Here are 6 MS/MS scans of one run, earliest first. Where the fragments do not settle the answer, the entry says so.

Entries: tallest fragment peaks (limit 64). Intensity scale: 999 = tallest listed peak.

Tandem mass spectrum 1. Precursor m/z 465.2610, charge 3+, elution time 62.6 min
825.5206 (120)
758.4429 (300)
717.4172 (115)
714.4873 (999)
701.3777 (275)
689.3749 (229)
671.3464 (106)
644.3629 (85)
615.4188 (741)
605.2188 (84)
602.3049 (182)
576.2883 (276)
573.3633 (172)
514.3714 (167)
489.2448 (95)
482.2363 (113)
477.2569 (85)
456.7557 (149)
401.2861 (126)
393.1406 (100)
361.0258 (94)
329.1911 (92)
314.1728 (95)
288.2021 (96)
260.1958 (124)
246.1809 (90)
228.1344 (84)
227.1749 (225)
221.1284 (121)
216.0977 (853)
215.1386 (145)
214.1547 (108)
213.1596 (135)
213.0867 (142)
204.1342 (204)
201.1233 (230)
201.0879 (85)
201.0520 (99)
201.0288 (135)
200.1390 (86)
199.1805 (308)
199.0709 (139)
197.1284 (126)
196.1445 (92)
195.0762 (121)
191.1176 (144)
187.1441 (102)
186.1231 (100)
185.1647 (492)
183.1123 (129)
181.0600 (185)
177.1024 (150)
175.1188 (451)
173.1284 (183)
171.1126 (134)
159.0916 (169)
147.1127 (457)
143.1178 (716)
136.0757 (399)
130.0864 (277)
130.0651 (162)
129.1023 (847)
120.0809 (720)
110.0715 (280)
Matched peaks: 147.1127: y1 +K | 246.1809: y2 +V | 477.2569: y8++ | 213.1596: b2 +VI | 129.1023: y1-H2O | 130.0864: y1-NH3 | 185.1647: a2 | 110.0715: imm(H)
Rank 1: VIDLH(cam)SPSEIVK (prob. 0.20); or VIDLHSPSE(cam)IVK (prob. 0.15)

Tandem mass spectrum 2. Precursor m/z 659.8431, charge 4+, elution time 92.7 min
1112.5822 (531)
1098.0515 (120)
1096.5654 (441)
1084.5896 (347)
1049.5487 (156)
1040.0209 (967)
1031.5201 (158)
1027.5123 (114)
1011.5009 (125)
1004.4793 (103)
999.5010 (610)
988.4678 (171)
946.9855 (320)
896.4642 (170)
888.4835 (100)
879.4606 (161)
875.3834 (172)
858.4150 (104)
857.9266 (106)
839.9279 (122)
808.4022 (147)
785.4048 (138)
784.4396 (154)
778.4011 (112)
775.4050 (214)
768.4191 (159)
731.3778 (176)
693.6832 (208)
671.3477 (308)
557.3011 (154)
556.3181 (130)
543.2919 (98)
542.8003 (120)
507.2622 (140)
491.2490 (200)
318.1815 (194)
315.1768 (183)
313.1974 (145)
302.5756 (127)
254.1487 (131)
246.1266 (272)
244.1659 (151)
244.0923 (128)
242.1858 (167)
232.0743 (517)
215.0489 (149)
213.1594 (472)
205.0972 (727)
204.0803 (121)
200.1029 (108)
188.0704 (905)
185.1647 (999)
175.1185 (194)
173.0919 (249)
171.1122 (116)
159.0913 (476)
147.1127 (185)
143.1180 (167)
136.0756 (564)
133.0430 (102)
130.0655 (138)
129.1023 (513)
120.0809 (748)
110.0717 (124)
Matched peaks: 175.1185: y1 +R | 778.4011: y6 | 879.4606: y7 +T | 775.4050: y13++ | 839.9279: y14++ +E | 896.4642: y15++ +L | 946.9855: y16++ +T | 1011.5009: y17++ +E | 1040.0209: y18++ +G | 693.6832: y18+++ | 1096.5654: y19++ +I | 731.3778: y19+++ | 808.4022: y21+++ +AC(cam) | 213.1594: b2 +VI | 1031.5201: y18-NH3++ | 185.1647: a2 | 120.0809: imm(F) | 133.0430: imm(C(cam))
Rank 1: VIAC(cam)IGETLEEREAGKTEEVVFR via the M+1 peak (prob. 0.99)

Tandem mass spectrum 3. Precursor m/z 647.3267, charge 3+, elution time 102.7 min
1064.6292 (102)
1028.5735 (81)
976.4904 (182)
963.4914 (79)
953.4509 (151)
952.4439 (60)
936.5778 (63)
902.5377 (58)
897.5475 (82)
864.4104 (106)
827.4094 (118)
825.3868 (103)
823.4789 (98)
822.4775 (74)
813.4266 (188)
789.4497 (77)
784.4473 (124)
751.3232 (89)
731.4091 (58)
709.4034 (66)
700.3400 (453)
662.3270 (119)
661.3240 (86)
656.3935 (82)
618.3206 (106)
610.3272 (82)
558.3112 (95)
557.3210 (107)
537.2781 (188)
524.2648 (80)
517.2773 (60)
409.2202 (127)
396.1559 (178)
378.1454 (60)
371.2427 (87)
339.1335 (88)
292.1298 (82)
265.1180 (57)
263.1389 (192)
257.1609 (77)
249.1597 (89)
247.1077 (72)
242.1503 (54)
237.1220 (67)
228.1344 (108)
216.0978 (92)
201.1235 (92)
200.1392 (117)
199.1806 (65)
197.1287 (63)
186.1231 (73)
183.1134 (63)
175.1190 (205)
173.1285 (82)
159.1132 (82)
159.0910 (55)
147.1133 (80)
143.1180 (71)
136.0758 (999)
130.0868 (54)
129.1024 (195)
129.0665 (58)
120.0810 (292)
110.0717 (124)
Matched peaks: 175.1190: y1 +R | 409.2202: y3 +FS | 537.2781: y4 +Q | 700.3400: y5 +Y | 813.4266: y6 +L | 976.4904: y7 +Y | 216.0978: b2 +TN | 751.3232: b6 | 864.4104: b7 +I | 120.0810: imm(F) | 136.0758: imm(Y)
Rank 1: TNYEKDIVYLYQFSR via the M+1 peak (prob. 0.99)

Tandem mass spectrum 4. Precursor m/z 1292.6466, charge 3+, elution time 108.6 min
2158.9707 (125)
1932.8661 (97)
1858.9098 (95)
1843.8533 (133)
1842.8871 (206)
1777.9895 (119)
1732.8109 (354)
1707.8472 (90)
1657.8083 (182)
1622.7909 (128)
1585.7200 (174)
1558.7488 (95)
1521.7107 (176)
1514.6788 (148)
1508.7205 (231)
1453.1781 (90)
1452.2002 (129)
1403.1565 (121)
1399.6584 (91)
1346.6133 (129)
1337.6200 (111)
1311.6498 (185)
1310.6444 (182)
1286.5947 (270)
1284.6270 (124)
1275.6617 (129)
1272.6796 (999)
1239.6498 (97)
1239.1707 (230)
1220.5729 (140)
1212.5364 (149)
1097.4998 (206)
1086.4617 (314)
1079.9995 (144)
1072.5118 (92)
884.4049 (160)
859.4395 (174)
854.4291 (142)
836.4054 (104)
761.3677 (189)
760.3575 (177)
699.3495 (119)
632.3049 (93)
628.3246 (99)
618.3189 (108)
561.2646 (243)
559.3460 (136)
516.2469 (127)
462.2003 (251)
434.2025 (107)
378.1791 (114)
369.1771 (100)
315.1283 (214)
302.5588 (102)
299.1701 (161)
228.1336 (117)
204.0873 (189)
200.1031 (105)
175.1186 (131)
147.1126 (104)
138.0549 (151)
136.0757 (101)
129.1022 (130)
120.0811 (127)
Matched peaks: 147.1126: y1 +K | 378.1791: y3 +AC(cam) | 628.3246: y5 +HI | 699.3495: y6 +A | 1097.4998: y9 +C(cam)HT | 1212.5364: y10 +D | 1521.7107: y13 +PVL | 761.3677: y13++ | 1622.7909: y14 +T | 1842.8871: y16 +GY | 1220.5729: y22++ | 1452.2002: y26++ | 1508.7205: y27++ +I | 1657.8083: y30++ +AQV | 200.1031: b3 +GAA | 315.1283: b4 +D | 462.2003: b5 +F | 561.2646: b6 +V | 632.3049: b7 +A | 760.3575: b8 +Q | 859.4395: b9 +V | 1275.6617: b25++ | 129.1022: y1-H2O | 884.4049: y15-H2O++ | 1337.6200: y24-NH3++ | 434.2025: a5 | 299.1701: internal-VAQ | 120.0811: imm(F) | 136.0757: imm(Y)
Rank 1: GAADFVAQVIVLNHPGQISN(deam)GYTPVLDC(cam)HTAHIAC(cam)K via the M+1 peak (prob. 0.85)

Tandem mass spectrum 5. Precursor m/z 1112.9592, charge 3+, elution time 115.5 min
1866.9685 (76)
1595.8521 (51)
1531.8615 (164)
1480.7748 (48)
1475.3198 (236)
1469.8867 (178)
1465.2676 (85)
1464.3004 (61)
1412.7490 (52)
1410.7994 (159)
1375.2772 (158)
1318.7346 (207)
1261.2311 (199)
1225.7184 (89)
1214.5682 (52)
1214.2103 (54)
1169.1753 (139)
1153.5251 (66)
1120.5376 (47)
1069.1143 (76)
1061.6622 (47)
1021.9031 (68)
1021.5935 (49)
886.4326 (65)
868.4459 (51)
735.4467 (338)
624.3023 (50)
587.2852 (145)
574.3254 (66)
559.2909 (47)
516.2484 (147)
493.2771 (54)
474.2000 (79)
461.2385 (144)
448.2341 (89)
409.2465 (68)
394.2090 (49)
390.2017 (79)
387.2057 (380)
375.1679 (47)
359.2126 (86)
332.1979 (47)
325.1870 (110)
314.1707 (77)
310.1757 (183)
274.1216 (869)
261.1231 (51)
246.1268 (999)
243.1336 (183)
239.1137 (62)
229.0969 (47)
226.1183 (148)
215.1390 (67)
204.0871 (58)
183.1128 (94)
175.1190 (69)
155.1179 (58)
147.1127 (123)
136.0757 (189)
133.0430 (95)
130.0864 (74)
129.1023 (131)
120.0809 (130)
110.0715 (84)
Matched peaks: 147.1127: y1 +K | 310.1757: y2 +Y | 409.2465: y3 +V | 1469.8867: y12 | 735.4467: y12++ | 1069.1143: y18++ | 1169.1753: y20++ +LS | 1225.7184: y21++ +I | 1261.2311: y22++ +A | 1318.7346: y23++ +D | 1375.2772: y24++ +L | 1410.7994: y25++ +A | 1475.3198: y26++ +E | 1531.8615: y27++ +I | 274.1216: b2 +C(cam)L | 387.2057: b3 +I | 516.2484: b4 +E | 587.2852: b5 +A | 886.4326: b8 +LDA | 1866.9685: b17 | 1464.3004: b26++ | 129.1023: y1-H2O | 130.0864: y1-NH3 | 133.0430: a1 | 246.1268: a2 | 359.2126: a3 | 559.2909: a5 | 215.1390: internal-IE-CO | 243.1336: internal-IE | 314.1707: internal-IEA | 136.0757: imm(Y)
Rank 1: C(cam)LIEALDAILSPTRPTDKPLRLPLQDVYK via the M+1 peak (prob. 0.90)

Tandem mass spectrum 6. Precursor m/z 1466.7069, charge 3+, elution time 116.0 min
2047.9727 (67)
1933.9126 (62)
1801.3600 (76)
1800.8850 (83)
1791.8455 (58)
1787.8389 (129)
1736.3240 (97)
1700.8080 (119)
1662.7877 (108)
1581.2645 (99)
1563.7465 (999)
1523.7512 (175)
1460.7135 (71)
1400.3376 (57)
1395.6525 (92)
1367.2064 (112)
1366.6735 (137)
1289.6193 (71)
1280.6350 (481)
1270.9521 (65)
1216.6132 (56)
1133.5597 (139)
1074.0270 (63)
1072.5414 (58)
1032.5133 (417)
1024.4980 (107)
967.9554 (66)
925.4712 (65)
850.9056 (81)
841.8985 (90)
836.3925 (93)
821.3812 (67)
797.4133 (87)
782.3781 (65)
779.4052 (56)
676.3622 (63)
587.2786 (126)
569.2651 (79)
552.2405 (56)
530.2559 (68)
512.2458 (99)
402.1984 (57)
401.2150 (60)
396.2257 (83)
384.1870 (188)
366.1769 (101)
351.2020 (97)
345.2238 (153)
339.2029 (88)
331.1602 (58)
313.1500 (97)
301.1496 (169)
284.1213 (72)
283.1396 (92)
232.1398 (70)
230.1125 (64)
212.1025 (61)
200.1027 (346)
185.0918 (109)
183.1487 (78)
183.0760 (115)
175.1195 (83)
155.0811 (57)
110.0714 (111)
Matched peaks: 175.1195: y1 +R | 232.1398: y2 +G | 345.2238: y3 +L | 676.3622: y6 +TTE | 836.3925: y7 +C(cam) | 1032.5133: y9 +PV | 1133.5597: y10 +T | 1280.6350: y11 +F | 1395.6525: y12 +D | 1563.7465: y14 +PA | 782.3781: y14++ | 1700.8080: y15 +H | 850.9056: y15++ | 1787.8389: y16 +S | 967.9554: y17++ +F | 2047.9727: y18 +L | 1024.4980: y18++ | 1074.0270: y19++ +V | 1216.6132: y21++ +WV | 1366.6735: y24++ +GDK | 1523.7512: y26++ +WQ | 1581.2645: y27++ +D | 1662.7877: y28++ +Y | 1736.3240: y29++ +F | 200.1027: b2 +AQ | 301.1496: b3 +T | 402.1984: b4 +T | 530.2559: b5 +Q | 587.2786: b6 +G | 797.4133: b8 +PI | 925.4712: b9 +Q | 1072.5414: b10 +F | 841.8985: y15-H2O++ | 1791.8455: y30-NH3++ | 183.0760: b2-NH3 | 283.1396: b3-H2O | 284.1213: b3-NH3 | 384.1870: b4-H2O | 512.2458: b5-H2O | 569.2651: b6-H2O | 779.4052: b8-H2O | 155.0811: internal-GP | 212.1025: internal-QT-H2O | 230.1125: internal-QT | 313.1500: internal-QTT-H2O | 331.1602: internal-QTT | 339.2029: internal-PIQ | 396.2257: internal-QGPI | 110.0714: imm(H)
Rank 1: AQTTQGPIQFYDWQGDKWVVLFSHPADFTPVC(cam)TTELGR via the M+2 peak (prob. 0.99)

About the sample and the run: The sample was sourced from Tenebrio molitor. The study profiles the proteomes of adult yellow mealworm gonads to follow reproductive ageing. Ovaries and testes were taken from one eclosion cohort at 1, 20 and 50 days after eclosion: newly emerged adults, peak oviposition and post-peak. Gonad proteins digested to peptides; EASY-nLC 1200 with C18 trap and 15 cm analytical column, 120-min gradient, Q Exactive HF, data-dependent acquisition. Cleavage enzyme: trypsin. The measurements used Q Exactive HF as the mass spectrometer and HCD for fragmentation.